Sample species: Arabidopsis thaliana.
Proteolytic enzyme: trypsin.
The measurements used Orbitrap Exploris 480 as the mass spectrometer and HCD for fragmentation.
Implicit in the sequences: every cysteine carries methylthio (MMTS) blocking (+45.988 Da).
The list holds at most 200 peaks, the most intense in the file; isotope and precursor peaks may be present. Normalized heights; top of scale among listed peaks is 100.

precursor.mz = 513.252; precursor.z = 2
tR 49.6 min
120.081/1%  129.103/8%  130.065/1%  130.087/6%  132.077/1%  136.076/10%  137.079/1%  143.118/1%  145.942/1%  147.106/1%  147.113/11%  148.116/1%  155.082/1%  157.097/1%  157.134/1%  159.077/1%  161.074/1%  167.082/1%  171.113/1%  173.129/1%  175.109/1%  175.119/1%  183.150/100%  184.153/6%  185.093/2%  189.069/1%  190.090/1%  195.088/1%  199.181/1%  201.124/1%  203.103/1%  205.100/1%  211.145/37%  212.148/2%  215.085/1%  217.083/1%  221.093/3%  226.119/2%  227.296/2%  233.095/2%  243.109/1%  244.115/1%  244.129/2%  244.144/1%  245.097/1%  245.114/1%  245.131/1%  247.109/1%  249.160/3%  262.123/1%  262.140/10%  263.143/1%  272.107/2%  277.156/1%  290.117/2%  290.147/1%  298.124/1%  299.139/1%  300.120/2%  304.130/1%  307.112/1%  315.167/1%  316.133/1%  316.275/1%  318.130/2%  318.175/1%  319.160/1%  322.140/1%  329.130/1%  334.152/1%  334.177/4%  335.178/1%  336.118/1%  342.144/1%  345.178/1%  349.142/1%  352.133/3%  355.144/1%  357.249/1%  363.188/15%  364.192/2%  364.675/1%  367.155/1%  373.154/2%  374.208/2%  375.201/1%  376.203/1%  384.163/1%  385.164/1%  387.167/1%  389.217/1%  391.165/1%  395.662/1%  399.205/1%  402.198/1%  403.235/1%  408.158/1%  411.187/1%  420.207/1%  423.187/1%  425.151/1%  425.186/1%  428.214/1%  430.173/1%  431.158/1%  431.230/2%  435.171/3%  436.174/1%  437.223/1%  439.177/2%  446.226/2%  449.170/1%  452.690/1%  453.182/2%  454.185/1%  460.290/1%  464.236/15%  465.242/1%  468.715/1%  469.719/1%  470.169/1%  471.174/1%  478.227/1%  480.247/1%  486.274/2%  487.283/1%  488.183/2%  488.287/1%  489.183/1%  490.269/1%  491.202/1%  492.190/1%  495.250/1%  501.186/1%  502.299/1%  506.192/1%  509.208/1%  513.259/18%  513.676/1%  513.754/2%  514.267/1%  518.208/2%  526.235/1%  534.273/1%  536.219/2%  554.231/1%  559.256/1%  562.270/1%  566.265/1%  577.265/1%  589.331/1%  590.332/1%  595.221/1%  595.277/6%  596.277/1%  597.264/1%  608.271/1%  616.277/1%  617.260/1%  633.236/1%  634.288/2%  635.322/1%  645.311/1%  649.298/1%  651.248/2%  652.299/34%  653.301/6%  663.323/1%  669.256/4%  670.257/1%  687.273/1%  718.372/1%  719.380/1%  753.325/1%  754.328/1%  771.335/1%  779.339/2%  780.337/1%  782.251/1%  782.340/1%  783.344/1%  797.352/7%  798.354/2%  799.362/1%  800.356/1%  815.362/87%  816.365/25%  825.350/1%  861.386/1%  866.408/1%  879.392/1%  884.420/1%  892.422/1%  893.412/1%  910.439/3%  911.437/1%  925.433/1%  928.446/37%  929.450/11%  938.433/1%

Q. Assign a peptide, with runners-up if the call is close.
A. PLYGMTTDK (confidence 0.99)

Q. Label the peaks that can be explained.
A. y(1)-H2O = 129.103, y(1)-NH3 = 130.087, imm(Y) = 136.076, imm(Y) isotope = 137.079, y(1) = 147.113, y(1) isotope = 148.116, int(GM-CO) = 161.074, int(TT-CO) = 175.109, a(2) = 183.150, a(2) isotope = 184.153, int(TT-H2O) = 185.093, int(GM) = 189.069, int(TT) = 203.103, int(MT-CO) = 205.100, b(2) = 211.145, b(2) isotope = 212.148, int(MT-H2O) = 215.085, int(TD) = 217.083, int(YG) = 221.093, int(MT) = 233.095, y(2)-H2O = 244.129, y(2)-NH3 = 245.114, int(LY-CO) = 249.160, y(2) = 262.140, y(2) isotope = 263.143, int(GMT-H2O) = 272.107, int(LY) = 277.156, int(GMT) = 290.117, int(TTD-H2O) = 300.120, int(TTD) = 318.130, int(LYG) = 334.177, int(LYG) isotope = 335.178, y(3)-H2O = 345.178, int(YGM) = 352.133, y(3) = 363.188, y(3) isotope = 364.192, b(3) = 374.208, int(GMTT) = 391.165, a(4) = 403.235, b(4) = 431.230, y(4)-H2O = 446.226, int(MTTD) = 449.170, int(YGMT) = 453.182, int(YGMT) isotope = 454.185, y(4) = 464.236, y(4) isotope = 465.242, a(5) = 534.273, b(5) = 562.270, y(5)-H2O = 577.265, y(5) = 595.277, y(5) isotope = 596.277, y(6)-H2O = 634.288, a(6) = 635.322, b(6)-H2O = 645.311, y(6) = 652.299, y(6) isotope = 653.301, b(6) = 663.323, y(7)-H2O = 797.352, y(7)-H2O isotope = 798.354, y(7)-H2O 2nd isotope = 799.362, y(7) = 815.362, y(7) isotope = 816.365, b(8)-H2O = 861.386, b(8) = 879.392, y(8)-H2O = 910.439, y(8)-H2O isotope = 911.437, y(8) = 928.446, y(8) isotope = 929.450

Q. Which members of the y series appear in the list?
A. y1, y2, y3, y4, y5, y6, y7 and y8.

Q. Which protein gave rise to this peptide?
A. Glutathione S-transferase F6 (GSTF6, P42760), residues 122 to 130 (shared; other genes: 1).

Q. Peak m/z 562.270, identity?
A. The identity of the m/z 562.270 peak is b(5): the first 5 residues (PLYGM), charge 1+.